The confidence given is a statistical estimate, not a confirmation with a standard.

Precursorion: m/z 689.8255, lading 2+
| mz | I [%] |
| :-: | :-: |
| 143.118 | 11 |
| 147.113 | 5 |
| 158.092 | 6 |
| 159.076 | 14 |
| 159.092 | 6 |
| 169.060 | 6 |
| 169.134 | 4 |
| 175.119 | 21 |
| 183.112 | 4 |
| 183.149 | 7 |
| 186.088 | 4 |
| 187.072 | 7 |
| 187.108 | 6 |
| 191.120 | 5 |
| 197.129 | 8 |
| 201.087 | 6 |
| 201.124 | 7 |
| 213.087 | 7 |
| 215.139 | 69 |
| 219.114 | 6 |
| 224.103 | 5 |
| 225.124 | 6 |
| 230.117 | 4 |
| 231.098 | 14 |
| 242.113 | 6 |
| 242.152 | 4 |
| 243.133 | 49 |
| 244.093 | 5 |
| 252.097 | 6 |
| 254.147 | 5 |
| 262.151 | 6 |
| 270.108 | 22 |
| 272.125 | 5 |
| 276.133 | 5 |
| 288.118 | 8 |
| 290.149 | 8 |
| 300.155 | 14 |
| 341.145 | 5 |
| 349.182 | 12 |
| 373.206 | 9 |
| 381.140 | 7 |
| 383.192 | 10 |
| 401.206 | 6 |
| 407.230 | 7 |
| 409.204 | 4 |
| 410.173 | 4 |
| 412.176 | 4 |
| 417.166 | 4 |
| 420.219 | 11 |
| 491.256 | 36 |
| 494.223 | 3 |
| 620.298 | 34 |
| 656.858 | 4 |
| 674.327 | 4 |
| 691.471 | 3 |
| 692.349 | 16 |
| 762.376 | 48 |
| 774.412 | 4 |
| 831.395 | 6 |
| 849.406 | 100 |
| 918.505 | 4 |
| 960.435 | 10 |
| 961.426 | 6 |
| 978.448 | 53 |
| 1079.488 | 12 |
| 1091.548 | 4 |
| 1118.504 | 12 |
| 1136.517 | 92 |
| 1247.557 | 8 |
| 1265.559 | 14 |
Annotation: 175.119 [y1 +R], 262.151 [y2 +S], 349.182 [y3 +S], 420.219 [y4 +A], 491.256 [y5 +A], 620.298 [y6 +E], 762.376 [y8 +AA], 849.406 [y9 +S], 978.448 [y10 +E], 1079.488 [y11 +T], 1136.517 [y12 +G], 1265.559 [y13 +E], 243.133 [b2 +LE], 300.155 [b3 +G], 401.206 [b4 +T], 158.092 [y1-NH3], 831.395 [y9-H2O], 960.435 [y10-H2O], 961.426 [y10-NH3], 1118.504 [y12-H2O], 1247.557 [y13-H2O], 225.124 [b2-H2O], 383.192 [b4-H2O], 215.139 [a2], 373.206 [a4], 159.076 [internal GT], 169.060 [internal EG-H2O], 187.072 [internal EG], 201.087 [internal AE], 213.087 [internal TE-H2O], 231.098 [internal TE], 270.108 [internal EGT-H2O], 272.125 [internal AAE], 288.118 [internal EGT]
Proposed peptides:
  LEGTESAAEAASSR (0.99)
Modifications: none; Error: -0.5 ppm; Matched intensity: 79%; Bonds covered: 12 of 13; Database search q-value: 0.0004; From protein: DNA-directed RNA polymerase subunit alpha (rpoA, Q1LI63); Protein positions: 230-243; Taxon: Cupriavidus metallidurans; Specificity: one end was not made by the enzyme

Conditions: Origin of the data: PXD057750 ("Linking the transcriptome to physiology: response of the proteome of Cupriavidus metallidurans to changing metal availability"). The sample derives from Cupriavidus metallidurans CH34. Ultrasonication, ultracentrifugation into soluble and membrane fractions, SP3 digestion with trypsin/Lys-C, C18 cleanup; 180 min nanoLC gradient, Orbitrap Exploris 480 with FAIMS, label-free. The sample: medium: Tris-buffered mineral salt medium with sodium gluconate. Digestion protease: trypsin. Spectra were acquired by HCD fragmentation; the instrument was Orbitrap Exploris 480.